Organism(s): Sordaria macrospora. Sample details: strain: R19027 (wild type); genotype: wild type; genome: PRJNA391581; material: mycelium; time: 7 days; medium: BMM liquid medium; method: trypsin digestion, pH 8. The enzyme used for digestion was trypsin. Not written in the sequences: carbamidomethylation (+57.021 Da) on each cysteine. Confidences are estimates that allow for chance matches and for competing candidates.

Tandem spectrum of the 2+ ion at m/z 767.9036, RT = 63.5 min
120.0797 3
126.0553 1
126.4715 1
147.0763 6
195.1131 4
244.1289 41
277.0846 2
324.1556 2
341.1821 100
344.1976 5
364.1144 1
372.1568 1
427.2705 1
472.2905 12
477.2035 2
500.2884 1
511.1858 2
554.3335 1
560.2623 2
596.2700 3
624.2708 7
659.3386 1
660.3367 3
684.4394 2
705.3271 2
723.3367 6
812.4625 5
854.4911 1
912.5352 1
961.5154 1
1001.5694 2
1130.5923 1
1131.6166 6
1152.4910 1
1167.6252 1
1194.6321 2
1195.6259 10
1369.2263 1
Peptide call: FSEM(+15.99)LVKPFVPPQ - confident
Monoisotopic mass: 1533.7901 Da | Precursor error: +1.6 ppm | Matched intensity: 82% | From protein: ArsA/GET3 Anion-transporting ATPase-like domain-containing protein (SMACR_06616, A0A8S8ZQ68) | Species: Sordaria macrospora | Precursor neutral mass: 1533.793 Da | Stretches of unproven order: F1-M4, K7-V10
Peaks accounted for: {"147.0763": "y1 +Q", "244.1289": "y2 +P", "341.1821": "y3 +P", "812.4625": "y7", "511.1858": "b4", "624.2708": "b5 +L", "723.3367": "b6 +V", "1194.6321": "b10", "324.1556": "y3-NH3", "659.3386": "b6-CH4SO", "705.3271": "b6-H2O", "195.1131": "int. PP", "277.0846": "int. EM(+15.99)", "344.1976": "int. PFV", "364.1144": "int. SEM(+15.99)", "472.2905": "int. VKPF", "477.2035": "int. SEM(+15.99)L", "120.0797": "imm. F"}